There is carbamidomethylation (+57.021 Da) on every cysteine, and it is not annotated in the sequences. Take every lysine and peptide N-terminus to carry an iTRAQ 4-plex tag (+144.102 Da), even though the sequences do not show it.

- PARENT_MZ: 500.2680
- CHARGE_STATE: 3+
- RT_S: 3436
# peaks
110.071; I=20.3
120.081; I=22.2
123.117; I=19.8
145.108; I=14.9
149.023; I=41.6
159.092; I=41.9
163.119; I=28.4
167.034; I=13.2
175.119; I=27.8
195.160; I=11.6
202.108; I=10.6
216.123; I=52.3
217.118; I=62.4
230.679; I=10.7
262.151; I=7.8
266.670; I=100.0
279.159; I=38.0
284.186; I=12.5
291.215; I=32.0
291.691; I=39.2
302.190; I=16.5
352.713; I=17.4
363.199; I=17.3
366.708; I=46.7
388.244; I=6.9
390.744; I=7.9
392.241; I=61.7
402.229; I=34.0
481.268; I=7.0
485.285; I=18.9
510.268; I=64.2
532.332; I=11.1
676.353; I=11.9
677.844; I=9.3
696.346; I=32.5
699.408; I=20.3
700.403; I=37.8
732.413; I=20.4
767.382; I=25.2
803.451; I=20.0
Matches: {"KDAEAWFTSR": "99%"}
Mods: only the fixed ones; Formula: C62[13C]6H103N17[15N]2O19; Calculated mass: 1497.7820 Da; Precursor error: +0.1 ppm; Backbone bonds with an ion: 8 of 9; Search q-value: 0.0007; Protein: Keratin, type I cytoskeletal 19 (KRT19, P08727); Protein positions: 265-274; Organism: Homo sapiens
Fragment annotation: 266.67 is b2^2; 510.27 is y4; 366.71 is b4^2; 159.09 is Imm-W; 402.23 is b5^2; 696.35 is y5; 175.12 is y1; 767.38 is y6; 120.08 is Imm-F; 732.41 is b4; 803.45 is b5; 363.20 is y3; 302.19 is b3^2; 145.11 is cleaved tag; 532.33 is b2; 262.15 is y2

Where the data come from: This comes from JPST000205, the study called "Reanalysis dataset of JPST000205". The sample under study is from Homo sapiens. Sample details: strain: HCT116; material: cells; health: colorectal cancer; itraq mix: metastatic clone (116, 117) vs non-metastatic parent clone (114, 115). Proteolytic enzyme: trypsin. The instrument used was LTQ Orbitrap Velos.